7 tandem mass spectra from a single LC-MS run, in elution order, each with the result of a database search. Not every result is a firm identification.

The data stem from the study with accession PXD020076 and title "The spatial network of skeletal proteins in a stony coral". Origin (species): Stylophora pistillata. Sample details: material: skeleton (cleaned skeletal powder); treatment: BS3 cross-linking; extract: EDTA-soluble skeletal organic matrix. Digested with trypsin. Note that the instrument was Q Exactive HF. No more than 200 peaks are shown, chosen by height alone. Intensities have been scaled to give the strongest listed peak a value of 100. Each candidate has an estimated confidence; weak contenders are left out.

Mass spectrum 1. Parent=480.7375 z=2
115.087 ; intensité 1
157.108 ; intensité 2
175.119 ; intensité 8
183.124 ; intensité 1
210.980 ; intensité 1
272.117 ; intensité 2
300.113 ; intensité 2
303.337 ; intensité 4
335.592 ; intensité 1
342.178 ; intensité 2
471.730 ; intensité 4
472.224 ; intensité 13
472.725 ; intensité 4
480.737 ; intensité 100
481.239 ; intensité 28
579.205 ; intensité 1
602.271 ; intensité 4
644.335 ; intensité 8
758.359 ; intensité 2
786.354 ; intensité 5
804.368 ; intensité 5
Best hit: RC[+57.0215]PTSPSR
Match probability: 85%
Assigned peaks:
157.108  y1-H2O
175.119  y1
300.113  b2-NH3
342.178  y3-NH3
471.730  parent-H2O 2+
472.224  parent-NH3 2+
472.725  parent-NH3 2+ iso1
480.737  parent 2+
481.239  parent 2+ iso1
602.271  b5
644.335  y6
758.359  a7
786.354  b7
804.368  y7

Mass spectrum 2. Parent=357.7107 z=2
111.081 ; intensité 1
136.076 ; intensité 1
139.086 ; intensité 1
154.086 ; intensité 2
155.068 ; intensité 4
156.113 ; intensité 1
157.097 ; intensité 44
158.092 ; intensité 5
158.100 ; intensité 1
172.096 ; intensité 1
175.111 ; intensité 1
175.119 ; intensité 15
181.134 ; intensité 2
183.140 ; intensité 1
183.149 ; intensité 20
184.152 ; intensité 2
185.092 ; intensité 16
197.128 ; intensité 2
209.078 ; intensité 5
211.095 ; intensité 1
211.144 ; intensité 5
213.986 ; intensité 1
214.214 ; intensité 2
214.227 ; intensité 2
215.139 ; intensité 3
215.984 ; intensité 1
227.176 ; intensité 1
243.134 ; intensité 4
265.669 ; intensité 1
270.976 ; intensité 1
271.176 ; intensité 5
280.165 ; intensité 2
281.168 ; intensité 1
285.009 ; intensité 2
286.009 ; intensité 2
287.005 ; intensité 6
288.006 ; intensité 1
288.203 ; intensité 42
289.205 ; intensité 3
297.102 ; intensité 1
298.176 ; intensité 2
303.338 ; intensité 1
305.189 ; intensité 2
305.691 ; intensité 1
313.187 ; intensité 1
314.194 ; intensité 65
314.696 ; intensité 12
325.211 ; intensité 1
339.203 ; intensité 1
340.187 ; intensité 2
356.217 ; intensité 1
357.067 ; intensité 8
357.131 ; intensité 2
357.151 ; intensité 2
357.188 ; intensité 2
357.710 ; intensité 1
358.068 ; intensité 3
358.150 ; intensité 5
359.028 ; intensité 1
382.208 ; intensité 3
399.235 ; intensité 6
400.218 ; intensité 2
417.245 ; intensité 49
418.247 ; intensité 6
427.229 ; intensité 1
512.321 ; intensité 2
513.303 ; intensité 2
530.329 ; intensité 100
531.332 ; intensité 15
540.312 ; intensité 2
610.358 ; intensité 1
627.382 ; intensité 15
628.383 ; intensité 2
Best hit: no peptide assigned

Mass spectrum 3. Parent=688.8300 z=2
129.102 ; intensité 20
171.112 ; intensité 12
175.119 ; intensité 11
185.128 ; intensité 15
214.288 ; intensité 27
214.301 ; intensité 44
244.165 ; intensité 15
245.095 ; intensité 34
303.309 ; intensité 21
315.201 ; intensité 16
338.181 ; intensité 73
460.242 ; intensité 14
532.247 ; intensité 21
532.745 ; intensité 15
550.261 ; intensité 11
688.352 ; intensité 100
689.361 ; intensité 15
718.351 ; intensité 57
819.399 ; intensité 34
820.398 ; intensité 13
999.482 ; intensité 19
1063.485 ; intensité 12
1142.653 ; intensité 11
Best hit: LAEPM[+15.9949]TPAPDYR
Match probability: 98%
Assigned peaks:
175.119  y1
185.128  b2
245.095  internal PM[+15.9949]
338.181  y2
532.247  y9 2+
532.745  y9 2+ iso1
550.261  y4
718.351  y6
819.399  y7
820.398  y7 iso1
999.482  y9-CH4SO
1063.485  y9

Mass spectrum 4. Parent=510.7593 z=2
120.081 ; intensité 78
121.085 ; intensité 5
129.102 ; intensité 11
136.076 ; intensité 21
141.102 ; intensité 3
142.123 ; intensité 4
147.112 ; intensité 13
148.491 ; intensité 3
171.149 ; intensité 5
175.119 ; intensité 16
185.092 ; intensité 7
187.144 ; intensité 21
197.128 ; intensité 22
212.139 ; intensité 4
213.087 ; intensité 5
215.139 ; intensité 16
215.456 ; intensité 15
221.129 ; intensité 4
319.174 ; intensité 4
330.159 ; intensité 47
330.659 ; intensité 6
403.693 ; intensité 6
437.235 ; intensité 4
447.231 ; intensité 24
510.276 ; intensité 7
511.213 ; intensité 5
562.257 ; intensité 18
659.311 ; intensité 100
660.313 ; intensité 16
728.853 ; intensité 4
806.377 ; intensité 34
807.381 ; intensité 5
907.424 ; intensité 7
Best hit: no confident match

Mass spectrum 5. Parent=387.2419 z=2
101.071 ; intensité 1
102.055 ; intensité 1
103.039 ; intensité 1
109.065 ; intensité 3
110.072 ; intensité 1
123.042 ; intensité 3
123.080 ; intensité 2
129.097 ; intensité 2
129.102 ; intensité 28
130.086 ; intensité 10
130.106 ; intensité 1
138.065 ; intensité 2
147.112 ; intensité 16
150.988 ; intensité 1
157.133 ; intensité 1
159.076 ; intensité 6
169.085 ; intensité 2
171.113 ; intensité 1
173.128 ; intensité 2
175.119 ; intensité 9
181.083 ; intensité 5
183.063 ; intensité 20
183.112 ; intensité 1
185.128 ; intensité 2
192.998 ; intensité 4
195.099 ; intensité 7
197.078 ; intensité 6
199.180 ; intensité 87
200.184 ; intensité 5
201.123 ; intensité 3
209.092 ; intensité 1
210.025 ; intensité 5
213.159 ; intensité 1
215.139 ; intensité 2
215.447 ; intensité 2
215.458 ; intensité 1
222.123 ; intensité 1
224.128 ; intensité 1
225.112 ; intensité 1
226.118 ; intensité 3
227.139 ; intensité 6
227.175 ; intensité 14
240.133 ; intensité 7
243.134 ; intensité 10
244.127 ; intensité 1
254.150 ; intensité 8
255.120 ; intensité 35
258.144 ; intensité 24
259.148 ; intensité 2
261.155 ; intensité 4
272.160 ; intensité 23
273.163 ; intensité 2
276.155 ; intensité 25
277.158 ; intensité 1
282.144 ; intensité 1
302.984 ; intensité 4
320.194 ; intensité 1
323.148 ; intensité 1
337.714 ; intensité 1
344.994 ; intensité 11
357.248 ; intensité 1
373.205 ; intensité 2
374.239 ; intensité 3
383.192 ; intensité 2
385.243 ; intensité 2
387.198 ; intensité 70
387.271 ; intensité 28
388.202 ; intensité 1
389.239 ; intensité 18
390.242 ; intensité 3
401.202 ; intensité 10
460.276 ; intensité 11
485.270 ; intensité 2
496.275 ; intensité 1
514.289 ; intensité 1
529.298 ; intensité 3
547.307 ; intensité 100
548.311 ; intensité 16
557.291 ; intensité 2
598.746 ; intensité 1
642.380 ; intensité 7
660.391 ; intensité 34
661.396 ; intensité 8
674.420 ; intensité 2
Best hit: LLSALEK
Match probability: 95%
Assigned peaks:
102.055  imm E
129.102  y1-H2O
130.086  y1-NH3
130.106  y1-H2O iso1
147.112  y1
157.133  internal AL-CO
159.076  internal SA
173.128  internal LS-CO
183.112  internal LS-H2O
185.128  internal AL
199.180  a2
200.184  a2 iso1
201.123  internal LS
215.139  internal LE-CO
227.175  b2
243.134  internal LE
254.150  internal LSA-H2O
258.144  y2-H2O
259.148  y2-H2O iso1
272.160  internal LSA
273.163  internal LSA iso1
276.155  y2
277.158  y2 iso1
357.248  a4
385.243  b4
389.239  y3
390.242  y3 iso1
401.202  internal SALE
460.276  y4
529.298  y5-H2O
547.307  y5
548.311  y5 iso1
642.380  y6-H2O
660.391  y6
661.396  y6 iso1

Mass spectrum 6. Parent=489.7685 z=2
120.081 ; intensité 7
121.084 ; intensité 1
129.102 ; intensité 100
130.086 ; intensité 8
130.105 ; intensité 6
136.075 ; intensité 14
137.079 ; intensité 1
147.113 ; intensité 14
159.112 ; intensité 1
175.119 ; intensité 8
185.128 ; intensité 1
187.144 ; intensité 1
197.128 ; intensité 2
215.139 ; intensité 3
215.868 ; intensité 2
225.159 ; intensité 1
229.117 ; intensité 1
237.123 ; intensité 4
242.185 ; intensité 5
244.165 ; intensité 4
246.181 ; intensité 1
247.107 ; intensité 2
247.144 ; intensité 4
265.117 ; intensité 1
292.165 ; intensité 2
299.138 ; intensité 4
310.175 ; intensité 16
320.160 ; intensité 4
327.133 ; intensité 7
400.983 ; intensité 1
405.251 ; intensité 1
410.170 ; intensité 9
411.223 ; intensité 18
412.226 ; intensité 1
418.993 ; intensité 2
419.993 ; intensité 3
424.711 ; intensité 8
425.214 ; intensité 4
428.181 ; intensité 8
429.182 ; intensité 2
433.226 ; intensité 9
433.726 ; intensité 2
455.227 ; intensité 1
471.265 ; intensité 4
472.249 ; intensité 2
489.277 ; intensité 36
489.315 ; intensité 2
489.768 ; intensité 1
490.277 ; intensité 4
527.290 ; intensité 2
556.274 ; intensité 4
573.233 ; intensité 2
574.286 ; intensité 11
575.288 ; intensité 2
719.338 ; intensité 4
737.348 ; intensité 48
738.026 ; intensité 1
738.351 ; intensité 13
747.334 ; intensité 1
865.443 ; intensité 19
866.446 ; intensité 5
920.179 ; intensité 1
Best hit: IKYYTYK
Match probability: 98%
Assigned peaks:
129.102  y1-H2O
130.086  y1-NH3
130.105  y1-H2O iso1
136.075  imm Y
137.079  imm Y iso1
147.113  y1
225.159  b2-NH3
237.123  internal YT-CO
242.185  b2
247.107  internal YT-H2O
265.117  internal YT
292.165  y2-H2O
299.138  internal YY-CO
310.175  y2
327.133  internal YY
405.251  b3
410.170  internal YYT-H2O
411.223  y3
412.226  y3 iso1
424.711  y6-NH3 2+
425.214  y6-NH3 2+ iso1
428.181  internal YYT
429.182  internal YYT iso1
433.226  y6 2+
433.726  y6 2+ iso1
455.227  internal KYY
489.768  parent 2+
556.274  y4-H2O
574.286  y4
575.288  y4 iso1
719.338  y5-H2O
737.348  y5
738.351  y5 iso1
865.443  y6
866.446  y6 iso1

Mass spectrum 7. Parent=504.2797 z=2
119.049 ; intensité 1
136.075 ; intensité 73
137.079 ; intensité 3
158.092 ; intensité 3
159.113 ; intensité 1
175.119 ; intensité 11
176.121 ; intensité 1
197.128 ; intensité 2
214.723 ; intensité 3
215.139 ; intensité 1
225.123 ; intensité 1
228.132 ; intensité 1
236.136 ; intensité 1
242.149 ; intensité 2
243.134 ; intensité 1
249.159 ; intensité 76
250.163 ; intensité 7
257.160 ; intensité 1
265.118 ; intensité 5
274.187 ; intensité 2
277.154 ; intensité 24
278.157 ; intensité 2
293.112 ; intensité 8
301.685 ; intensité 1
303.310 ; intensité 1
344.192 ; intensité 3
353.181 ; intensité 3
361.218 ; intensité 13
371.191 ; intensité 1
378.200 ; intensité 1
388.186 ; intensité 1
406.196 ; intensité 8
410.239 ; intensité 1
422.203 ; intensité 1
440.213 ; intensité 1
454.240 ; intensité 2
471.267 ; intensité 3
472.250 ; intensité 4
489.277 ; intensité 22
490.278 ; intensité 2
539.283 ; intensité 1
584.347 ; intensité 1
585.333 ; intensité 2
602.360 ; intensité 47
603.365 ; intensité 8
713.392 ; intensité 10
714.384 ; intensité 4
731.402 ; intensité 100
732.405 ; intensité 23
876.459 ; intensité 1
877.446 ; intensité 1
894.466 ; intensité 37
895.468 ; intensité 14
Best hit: IYELQSVR
Match probability: 90%
Assigned peaks:
136.075  imm Y
137.079  imm Y iso1
158.092  y1-NH3
175.119  y1
176.121  y1 iso1
215.139  internal EL-CO
225.123  internal EL-H2O
236.136  y4-H2O 2+
242.149  internal LQ
243.134  internal EL
249.159  a2
250.163  a2 iso1
257.160  y2-NH3
265.118  internal YE-CO
274.187  y2
277.154  b2
278.157  b2 iso1
293.112  internal YE
301.685  y5 2+
344.192  y3-NH3
353.181  internal ELQ-H2O
361.218  y3
371.191  internal ELQ
378.200  a3
388.186  b3-H2O
406.196  b3
471.267  y4-H2O
472.250  y4-NH3
489.277  y4
490.278  y4 iso1
584.347  y5-H2O
585.333  y5-NH3
602.360  y5
603.365  y5 iso1
713.392  y6-H2O
731.402  y6
732.405  y6 iso1
876.459  y7-H2O
877.446  y7-NH3
894.466  y7
895.468  y7 iso1